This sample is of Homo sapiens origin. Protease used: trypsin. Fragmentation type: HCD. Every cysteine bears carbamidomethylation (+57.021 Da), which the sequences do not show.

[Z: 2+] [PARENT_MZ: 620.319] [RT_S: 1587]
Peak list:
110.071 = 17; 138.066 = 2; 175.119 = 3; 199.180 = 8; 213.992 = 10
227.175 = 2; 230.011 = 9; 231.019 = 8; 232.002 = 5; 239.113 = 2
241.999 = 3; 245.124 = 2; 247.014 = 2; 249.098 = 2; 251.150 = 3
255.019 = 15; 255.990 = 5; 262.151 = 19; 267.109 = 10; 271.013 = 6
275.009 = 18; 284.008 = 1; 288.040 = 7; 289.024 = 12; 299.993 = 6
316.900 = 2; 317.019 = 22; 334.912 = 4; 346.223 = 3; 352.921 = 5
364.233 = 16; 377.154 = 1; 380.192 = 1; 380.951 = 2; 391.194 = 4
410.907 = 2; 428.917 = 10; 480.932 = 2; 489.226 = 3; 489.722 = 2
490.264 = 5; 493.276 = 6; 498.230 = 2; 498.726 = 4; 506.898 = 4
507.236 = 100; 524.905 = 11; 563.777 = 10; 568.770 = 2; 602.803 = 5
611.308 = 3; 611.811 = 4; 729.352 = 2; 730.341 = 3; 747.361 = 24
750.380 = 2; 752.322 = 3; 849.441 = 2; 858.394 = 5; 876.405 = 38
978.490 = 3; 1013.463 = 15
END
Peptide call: LLHEQEVESR
Reliability: 99%
Monoisotopic mass: 1238.6255 Da | Intensity explained: 63% | Bonds covered: 8 of 9 | Protein match: RAB6-interacting golgin (GORAB, Q5T7V8) | Position in protein: 292-301
Interpreted peaks: H immonium 110.071, y1 175.119, a2 199.180, b2 227.175, int(HE-CO) 239.113, y2-NH3 245.124, int(HE-H2O) 249.098, int(LH) 251.150, y2 262.151, int(HE) 267.109, b3-H2O 346.223, b3 364.233, int(LHE) 380.192, y3 391.194, y4 490.264, b4 493.276, y8-H2O^2 498.230, y8-NH3^2 498.726, y8^2 507.236, y9^2 563.777, precursor-H2O^2 611.308, precursor-NH3^2 611.811, y6-H2O 729.352, y6-NH3 730.341, y6 747.361, b6 750.380, b7 849.441, y7-H2O 858.394, y7 876.405, b8 978.490, y8 1013.463